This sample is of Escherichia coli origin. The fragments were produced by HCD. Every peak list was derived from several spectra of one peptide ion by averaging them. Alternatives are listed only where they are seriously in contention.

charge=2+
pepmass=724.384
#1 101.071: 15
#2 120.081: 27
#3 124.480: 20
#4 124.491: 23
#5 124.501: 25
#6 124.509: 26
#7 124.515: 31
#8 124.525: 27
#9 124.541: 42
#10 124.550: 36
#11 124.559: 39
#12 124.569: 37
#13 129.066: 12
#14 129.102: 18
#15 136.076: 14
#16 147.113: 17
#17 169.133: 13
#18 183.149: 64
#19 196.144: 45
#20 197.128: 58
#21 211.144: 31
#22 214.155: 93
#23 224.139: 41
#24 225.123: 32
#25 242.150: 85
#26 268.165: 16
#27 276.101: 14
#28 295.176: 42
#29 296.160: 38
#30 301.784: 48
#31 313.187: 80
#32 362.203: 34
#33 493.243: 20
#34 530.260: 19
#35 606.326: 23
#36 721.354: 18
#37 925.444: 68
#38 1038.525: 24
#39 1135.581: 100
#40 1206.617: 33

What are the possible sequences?
QLAPLGFDLMSQK 99%

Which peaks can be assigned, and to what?
y1 (147.113), y3 (362.203), y4 (493.243), y5 (606.326), y6 (721.354), y8 (925.444), y9 (1038.525), y10 (1135.581), y11 (1206.617), b2 (242.150), b3 (313.187), y1-H2O (129.102), b2-H2O (224.139), b2-NH3 (225.123), b3-H2O (295.176), b3-NH3 (296.160), a1 (101.071), a2 (214.155), int. PL-CO (183.149), int. PL (211.144), int. PLG (268.165), int. PLGFD (530.260), imm F (120.081)

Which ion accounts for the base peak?
The ion observed at m/z 1135.581 is y10. It represents the last 10 residues (PLGFDLMSQK), charge 1+.